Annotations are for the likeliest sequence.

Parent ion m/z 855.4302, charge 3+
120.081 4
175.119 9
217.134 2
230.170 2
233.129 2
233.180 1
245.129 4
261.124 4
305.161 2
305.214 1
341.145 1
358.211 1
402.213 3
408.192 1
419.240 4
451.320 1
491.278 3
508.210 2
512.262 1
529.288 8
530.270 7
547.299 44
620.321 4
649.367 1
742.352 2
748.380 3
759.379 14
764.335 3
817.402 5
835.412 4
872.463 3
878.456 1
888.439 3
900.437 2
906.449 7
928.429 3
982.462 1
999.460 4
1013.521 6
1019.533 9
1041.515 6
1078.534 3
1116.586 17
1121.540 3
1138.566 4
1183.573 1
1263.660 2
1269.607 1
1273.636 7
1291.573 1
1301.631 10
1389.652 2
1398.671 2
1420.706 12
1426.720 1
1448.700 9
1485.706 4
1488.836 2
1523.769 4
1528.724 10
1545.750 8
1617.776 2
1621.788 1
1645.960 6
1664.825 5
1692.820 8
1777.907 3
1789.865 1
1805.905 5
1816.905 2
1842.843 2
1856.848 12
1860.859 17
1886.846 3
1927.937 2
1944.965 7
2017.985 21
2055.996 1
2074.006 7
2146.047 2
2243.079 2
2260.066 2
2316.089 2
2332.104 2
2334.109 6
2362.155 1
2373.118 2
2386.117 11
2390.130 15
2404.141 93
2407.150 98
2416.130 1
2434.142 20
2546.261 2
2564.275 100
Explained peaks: none made
Putative peptide: unassigned
Observed mass: 2563.269 Da

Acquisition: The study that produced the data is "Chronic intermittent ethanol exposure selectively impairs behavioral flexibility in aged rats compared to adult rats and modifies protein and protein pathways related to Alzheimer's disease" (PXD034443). Sample source (organism): Rattus norvegicus. Experimental condition: material: hippocampus; time: aged (70 weeks old at start); tmt mix: ethanol gavage and water gavage rats; fraction: 4. Proteolysis was carried out with trypsin. Spectra were acquired on Q Exactive HF.